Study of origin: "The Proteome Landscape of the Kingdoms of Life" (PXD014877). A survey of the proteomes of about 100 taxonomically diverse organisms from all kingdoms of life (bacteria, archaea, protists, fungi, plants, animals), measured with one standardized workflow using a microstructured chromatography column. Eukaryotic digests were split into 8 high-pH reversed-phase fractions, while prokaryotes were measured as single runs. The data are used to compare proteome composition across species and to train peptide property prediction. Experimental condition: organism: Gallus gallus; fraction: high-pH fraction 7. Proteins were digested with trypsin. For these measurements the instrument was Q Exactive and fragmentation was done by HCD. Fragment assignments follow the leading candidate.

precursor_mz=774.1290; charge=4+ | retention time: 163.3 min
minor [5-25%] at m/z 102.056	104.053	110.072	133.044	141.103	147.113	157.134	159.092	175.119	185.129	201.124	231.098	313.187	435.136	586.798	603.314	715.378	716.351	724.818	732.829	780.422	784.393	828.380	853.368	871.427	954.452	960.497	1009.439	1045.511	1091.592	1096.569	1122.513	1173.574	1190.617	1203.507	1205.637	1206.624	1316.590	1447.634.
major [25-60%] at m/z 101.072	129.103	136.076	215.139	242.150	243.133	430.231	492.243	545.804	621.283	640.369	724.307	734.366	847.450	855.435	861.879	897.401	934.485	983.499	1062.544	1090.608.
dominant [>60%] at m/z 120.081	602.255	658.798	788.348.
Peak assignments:
  175.119 y_1
  1090.608 y_9
  545.804 y_9++
  1205.637 y_10
  603.314 y_10++
  780.422 y_13++
  201.124 b_2
  871.427 b_8
  715.378 y_12-NH3++
  101.072 immonium Q
  102.056 immonium E
  133.044 immonium C(cam)
  136.076 immonium Y
  159.092 immonium W
Likeliest peptide: LSDWQGAIESC[Carbamidomethyl]SEALQIDPANTK[Carbamidomethyl]ALYR 35%
Measured neutral mass: 3092.487 Da